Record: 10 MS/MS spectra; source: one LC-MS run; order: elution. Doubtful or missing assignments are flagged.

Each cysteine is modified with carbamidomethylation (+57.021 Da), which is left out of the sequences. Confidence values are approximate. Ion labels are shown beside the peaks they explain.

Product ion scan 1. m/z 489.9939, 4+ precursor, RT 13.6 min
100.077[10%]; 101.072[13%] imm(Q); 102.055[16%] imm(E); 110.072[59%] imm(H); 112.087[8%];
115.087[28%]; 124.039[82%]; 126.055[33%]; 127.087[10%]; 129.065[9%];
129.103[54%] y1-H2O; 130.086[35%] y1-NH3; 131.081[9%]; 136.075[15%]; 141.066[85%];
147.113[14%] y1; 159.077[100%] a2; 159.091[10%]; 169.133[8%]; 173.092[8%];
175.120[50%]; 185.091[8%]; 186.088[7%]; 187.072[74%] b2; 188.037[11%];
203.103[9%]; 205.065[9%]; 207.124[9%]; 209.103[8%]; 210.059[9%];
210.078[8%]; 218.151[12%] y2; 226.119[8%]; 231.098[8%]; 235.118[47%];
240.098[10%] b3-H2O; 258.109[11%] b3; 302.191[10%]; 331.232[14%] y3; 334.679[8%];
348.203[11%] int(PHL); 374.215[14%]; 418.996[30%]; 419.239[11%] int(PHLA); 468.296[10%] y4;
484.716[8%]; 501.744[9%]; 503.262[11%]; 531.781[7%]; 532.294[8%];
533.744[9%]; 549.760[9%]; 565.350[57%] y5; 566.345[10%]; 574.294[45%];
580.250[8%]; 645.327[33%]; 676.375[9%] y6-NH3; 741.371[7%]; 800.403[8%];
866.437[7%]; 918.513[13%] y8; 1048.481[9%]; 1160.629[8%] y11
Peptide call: ADATTEAHGQGPQQPHLAK
Match confidence: very strong, 99%
Precursor mass error: +0.8 ppm | Residues whose order the peaks leave open: A1-D2, T4-H8, G9-G11, P12-Q14

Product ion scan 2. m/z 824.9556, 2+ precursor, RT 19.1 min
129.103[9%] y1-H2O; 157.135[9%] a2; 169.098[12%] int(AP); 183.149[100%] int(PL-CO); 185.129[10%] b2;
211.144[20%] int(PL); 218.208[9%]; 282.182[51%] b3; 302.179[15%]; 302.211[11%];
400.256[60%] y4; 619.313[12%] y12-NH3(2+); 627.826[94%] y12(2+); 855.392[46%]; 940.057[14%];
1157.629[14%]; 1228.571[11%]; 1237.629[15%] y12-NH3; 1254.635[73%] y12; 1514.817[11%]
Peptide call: LAPLPASENNNKPGVK
Match confidence: strong, 90%
Precursor mass error: +1.4 ppm | Residues whose order the peaks leave open: L1-A2, P5-K12, P13-K16

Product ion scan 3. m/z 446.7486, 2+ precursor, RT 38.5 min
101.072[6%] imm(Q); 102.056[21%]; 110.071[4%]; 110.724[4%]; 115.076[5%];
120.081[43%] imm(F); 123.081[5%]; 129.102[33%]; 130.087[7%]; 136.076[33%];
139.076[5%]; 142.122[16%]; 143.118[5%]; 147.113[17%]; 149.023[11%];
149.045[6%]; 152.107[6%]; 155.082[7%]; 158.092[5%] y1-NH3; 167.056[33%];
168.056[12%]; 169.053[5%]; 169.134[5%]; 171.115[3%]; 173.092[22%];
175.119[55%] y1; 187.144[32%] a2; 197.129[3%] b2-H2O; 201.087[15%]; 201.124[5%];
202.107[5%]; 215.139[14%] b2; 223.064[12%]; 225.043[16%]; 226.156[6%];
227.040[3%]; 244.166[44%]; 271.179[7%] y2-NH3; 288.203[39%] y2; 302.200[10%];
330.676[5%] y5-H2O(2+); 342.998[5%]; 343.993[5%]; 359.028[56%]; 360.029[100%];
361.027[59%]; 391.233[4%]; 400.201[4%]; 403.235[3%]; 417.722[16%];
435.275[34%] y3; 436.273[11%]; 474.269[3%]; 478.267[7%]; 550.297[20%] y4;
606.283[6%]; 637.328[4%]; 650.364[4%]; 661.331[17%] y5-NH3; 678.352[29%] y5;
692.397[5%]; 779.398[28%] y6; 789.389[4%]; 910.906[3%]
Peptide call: LTQDFLR
Match confidence: very strong, 99%
Precursor mass error: +1.4 ppm | Residues whose order the peaks leave open: none

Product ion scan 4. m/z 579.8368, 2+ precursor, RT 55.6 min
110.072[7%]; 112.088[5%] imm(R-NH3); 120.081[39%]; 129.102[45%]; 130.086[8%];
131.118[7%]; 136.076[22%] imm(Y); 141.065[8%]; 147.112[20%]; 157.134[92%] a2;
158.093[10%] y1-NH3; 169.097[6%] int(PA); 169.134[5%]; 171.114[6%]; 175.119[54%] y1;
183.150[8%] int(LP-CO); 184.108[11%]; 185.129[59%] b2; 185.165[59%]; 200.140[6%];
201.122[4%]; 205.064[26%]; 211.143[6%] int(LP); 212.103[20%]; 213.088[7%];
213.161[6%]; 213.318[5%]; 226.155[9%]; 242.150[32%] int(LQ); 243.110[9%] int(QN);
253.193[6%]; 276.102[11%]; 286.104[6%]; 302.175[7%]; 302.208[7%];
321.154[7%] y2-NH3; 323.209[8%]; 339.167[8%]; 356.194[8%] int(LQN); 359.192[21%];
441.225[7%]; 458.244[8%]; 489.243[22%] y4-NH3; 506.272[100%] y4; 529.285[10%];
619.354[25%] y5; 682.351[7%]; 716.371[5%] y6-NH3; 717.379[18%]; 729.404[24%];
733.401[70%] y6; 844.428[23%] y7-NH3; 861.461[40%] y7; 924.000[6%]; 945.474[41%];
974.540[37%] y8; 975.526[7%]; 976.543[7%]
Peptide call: AILQNLPAYR
Match confidence: very strong, 99%
Precursor mass error: +2.9 ppm | Residues whose order the peaks leave open: A1-I2, P7-Y9

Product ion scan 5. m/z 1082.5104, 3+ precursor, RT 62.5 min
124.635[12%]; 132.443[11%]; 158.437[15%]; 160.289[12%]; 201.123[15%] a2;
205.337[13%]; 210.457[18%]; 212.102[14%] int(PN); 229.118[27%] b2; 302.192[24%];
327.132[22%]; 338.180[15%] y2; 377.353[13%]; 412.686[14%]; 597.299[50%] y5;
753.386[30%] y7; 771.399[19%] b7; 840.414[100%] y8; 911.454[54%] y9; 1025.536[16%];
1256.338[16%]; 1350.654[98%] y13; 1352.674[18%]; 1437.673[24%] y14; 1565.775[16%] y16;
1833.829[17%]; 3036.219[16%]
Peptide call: VEVDTARPM(+15.99)FAM(+15.99)SAAAGASPNDLASGVTASYR
Match confidence: strong, 90%
Precursor mass error: -1.1 ppm | Residues whose order the peaks leave open: V1-E2, V3-R7, P8-A16, G17-A18, P20-L23, G26-V27, T28-S30, Y31-R32

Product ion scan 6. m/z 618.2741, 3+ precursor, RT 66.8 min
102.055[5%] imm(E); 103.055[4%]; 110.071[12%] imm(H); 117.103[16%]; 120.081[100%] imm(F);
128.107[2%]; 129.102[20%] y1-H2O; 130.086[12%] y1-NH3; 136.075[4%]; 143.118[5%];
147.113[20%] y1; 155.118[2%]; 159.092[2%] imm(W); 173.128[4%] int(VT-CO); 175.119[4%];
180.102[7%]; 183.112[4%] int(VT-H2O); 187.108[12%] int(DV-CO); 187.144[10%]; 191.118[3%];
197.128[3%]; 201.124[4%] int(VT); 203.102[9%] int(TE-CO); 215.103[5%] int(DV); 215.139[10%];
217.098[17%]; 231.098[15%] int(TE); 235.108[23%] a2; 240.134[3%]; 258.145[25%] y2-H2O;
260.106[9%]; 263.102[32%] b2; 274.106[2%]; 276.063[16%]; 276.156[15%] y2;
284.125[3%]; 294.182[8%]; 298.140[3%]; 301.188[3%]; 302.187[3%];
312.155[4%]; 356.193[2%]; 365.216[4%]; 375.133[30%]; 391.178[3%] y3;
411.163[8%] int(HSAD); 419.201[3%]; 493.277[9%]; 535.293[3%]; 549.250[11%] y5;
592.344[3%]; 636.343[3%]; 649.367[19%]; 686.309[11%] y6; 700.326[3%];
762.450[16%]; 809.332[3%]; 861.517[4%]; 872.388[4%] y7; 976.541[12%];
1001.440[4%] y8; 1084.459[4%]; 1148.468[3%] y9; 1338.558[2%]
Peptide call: FDVTELM(+15.99)EWHSADEK
Match confidence: very strong, 99%
Precursor mass error: +1.0 ppm | Residues whose order the peaks leave open: F1-D2, V3-L6, S11-A12

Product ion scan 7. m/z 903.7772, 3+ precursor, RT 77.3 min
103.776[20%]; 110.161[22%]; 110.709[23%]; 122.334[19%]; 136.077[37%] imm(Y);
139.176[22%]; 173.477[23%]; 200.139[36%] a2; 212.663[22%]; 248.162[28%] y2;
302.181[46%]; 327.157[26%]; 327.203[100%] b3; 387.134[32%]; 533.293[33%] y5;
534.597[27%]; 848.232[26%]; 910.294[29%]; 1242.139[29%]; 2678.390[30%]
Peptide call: NIVYLPNTGGGNGSSGGGSNM(+15.99)LLGIDTK
Match confidence: weak, 60%

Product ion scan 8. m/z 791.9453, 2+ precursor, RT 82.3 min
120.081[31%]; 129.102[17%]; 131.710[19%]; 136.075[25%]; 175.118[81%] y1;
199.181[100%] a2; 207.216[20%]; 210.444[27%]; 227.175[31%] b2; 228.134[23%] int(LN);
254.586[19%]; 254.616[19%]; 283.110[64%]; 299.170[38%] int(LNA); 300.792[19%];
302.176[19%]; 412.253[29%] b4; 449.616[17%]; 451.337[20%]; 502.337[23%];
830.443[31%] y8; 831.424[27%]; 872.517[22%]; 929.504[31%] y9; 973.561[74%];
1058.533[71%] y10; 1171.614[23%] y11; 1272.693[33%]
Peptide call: ILNALEVEVVAGAER
Match confidence: strong, 90%
Precursor mass error: +2.2 ppm | Residues whose order the peaks leave open: N3-A4, E8-E14

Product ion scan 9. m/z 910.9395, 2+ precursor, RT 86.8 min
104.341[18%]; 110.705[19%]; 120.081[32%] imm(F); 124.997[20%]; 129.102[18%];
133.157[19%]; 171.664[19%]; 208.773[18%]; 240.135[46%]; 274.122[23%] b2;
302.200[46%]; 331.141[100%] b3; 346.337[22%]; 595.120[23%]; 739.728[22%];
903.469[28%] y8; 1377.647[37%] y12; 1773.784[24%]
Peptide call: ICGLPDDFPLSCTAVR
Match confidence: strong, 90%
Precursor mass error: +2.6 ppm | Residues whose order the peaks leave open: I1-C2, P5-F8, P9-R16

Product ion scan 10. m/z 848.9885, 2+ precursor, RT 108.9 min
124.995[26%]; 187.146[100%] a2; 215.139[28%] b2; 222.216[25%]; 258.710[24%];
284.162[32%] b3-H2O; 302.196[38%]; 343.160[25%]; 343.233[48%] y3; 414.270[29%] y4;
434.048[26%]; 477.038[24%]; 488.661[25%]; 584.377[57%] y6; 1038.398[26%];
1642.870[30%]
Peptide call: TLSLLDEELVGLAPVK
Match confidence: strong, 90%
Precursor mass error: -2.0 ppm | Residues whose order the peaks leave open: T1-L2, S3-V10, G11-L12, P14-K16

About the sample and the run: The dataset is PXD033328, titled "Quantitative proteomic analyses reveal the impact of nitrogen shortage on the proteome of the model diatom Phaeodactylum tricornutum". The sample is from Phaeodactylum tricornutum. 20 µg protein stacked in NuPAGE gel, in-gel trypsin digestion, tip-based strong cation exchange into 4 fractions, C18 desalting; nanoLC (Reprosil C18, 140 min gradient) on Q Exactive HF, data-dependent MS/MS. Enzyme used for proteolysis: trypsin. Which instrument and fragmentation? Q Exactive HF and HCD.